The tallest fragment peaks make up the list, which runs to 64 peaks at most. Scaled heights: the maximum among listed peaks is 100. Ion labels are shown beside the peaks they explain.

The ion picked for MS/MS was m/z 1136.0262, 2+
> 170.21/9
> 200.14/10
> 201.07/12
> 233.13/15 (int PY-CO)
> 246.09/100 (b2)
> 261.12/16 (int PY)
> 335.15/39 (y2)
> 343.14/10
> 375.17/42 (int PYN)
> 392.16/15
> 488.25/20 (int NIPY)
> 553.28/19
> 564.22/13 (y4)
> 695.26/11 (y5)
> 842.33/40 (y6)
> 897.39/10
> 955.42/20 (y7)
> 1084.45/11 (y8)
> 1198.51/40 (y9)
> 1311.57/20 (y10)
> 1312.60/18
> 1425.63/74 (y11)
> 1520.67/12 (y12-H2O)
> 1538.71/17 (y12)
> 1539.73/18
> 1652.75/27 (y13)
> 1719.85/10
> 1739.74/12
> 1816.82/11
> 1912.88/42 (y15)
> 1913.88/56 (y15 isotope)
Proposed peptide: MNIPYNINLNEIFMNDC[+57.0215]R (0.99)
PTMs: carbamidomethylation on C17
Chemical formula: C97H151N27O30S3
Mass error: +4.2 ppm
Intensity explained: 80%
Observed mass: 2270.038 Da

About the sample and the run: The peptides come from proteins digested with trypsin. The method of fragmentation was HCD.